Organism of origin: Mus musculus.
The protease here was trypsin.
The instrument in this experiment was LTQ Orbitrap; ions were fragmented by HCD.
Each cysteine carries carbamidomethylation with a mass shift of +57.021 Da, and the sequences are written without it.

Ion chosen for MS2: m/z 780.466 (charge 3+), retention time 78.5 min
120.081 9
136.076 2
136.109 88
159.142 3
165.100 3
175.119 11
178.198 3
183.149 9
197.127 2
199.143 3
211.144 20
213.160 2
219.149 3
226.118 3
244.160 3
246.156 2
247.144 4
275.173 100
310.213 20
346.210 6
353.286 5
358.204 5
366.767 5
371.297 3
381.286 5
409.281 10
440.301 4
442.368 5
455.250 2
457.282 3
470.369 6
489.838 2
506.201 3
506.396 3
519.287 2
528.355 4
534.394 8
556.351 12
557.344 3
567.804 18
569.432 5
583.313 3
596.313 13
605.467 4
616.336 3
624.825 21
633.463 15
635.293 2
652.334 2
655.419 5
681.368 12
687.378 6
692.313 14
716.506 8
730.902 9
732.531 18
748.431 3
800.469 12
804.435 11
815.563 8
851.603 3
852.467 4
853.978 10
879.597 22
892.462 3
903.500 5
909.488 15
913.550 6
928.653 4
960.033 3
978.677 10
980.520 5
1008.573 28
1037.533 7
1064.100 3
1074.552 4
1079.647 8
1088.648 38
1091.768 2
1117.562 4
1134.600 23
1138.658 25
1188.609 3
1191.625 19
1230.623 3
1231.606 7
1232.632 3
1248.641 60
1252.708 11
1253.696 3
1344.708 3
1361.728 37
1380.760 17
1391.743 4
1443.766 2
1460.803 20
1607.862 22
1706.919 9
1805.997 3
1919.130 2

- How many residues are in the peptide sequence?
  22 residues long.

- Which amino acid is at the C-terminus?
  That is arginine (R).

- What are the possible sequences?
  [+32.0564]-MK[+32.0564]PLVVFVLGGPGAGK[+32.0564]GTQCAR (confidence 90%)

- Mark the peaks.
  120.081: Imm-F
136.109: a1
175.119: y1
183.149: internal PL-28
199.143: internal VV
211.144: internal PL
213.160: internal LV
219.149: internal VF-28
226.118: internal PGA
246.156: y2
247.144: internal VF
310.213: internal PLV
346.210: internal VVF
366.767: b6(2+)
371.297: internal K[+32.0564]PL
409.281: internal PLVV
440.301: b7(2+)
455.250: y8(2+)
489.838: b8(2+)
506.396: a4
534.394: b4
556.351: internal PLVVF
567.804: y11(2+)
596.313: y12(2+)
605.467: a5
624.825: y13(2+)
633.463: b5
635.293: y5
655.419: internal PLVVFV
681.368: y14(2+)
692.313: y6
730.902: y15(2+)
732.531: b6
804.435: y16(2+)
851.603: a7
852.467: y7
853.978: y17(2+)
879.597: b7
892.462: y8-17
903.500: y18(2+)
909.488: y8
978.677: b8
980.520: y9
1008.573: y20(2+)
1079.647: y21-18(2+)
1088.648: y21(2+)
1117.562: y11-17
1134.600: y11
1191.625: y12
1230.623: y13-18
1231.606: y13-17
1248.641: y13
1344.708: y14-17
1361.728: y14
1443.766: y15-17
1460.803: y15
1607.862: y16
1706.919: y17
1805.997: y18

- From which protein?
  UMP-CMP kinase (Cmpk1, Q9DBP5), residues 1 to 22.

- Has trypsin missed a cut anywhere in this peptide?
  The peptide contains none.

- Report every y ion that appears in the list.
  y1, y2, y5, y6, y7, y8, y9, y11, y12, y13, y14, y15, y16, y17, y18, y20 and y21.

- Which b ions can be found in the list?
  b4, b5, b6, b7 and b8.